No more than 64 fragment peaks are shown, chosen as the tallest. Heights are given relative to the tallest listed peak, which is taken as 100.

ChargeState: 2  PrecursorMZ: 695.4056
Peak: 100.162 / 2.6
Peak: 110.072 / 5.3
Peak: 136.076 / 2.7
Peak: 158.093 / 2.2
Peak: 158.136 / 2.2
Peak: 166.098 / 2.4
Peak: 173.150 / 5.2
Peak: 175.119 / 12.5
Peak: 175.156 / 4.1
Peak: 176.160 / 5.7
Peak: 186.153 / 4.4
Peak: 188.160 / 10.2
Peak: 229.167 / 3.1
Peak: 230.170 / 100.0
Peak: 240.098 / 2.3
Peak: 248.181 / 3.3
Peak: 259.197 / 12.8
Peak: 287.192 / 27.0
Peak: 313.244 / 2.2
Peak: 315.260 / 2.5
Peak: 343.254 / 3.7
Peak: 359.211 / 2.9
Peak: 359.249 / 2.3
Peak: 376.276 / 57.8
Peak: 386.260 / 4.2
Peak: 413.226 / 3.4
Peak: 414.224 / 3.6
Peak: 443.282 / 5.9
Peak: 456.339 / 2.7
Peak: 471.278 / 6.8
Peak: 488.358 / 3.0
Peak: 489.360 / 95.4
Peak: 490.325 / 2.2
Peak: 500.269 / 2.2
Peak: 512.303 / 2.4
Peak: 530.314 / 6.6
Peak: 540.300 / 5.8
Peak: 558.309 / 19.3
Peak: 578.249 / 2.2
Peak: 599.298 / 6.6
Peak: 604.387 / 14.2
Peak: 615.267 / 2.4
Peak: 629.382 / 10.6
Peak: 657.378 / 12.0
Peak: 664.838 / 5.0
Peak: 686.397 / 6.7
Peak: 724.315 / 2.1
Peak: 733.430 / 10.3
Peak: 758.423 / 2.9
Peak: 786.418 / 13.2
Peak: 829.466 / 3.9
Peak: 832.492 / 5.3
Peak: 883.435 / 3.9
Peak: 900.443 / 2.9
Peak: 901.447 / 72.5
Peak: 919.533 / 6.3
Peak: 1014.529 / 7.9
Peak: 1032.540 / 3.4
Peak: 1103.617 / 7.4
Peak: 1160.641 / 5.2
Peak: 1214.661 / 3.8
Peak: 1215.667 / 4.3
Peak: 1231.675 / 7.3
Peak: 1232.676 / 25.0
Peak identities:
376.276 → y1
489.360 → y2
604.387 → y3
733.430 → y4
832.492 → y5
919.533 → y6
1103.617 → y8
287.192 → b1
471.278 → b3
558.309 → b4
657.378 → b5
786.418 → b6
901.447 → b7
1014.529 → b8
359.249 → y1-NH3
540.300 → b4-H2O
883.435 → b7-H2O
259.197 → a1
443.282 → a3
530.314 → a4
629.382 → a5
758.423 → a6
686.397 → precursor-H2O^2
615.267 → int PSSVED
230.170 → whole tag
Match: [TMT6plex]-GPSSVEDIK[TMT6plex] - confident, 99%
Mods: a TMT 6/10/11-plex tag on the N-terminus and a TMT 6/10/11-plex tag on K9; Mass error: +3.6 ppm; Protein: Nucleophosmin (Npm1, Q61937); Measured neutral mass: 1388.797 Da

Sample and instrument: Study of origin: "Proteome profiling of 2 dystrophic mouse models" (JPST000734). The sample analysed here came from Mus musculus. Experimental condition: strain: C57BL/6 background; material: tibialis anterior muscle; health: mixed: healthy and Duchenne muscular dystrophy models; time: 16 weeks of age; multiplexed genotypes: wild type, mdx, mdx52 (3 mice each); fraction: IEF fraction 44. Digestion enzyme: trypsin. These are HCD spectra acquired on Q Exactive.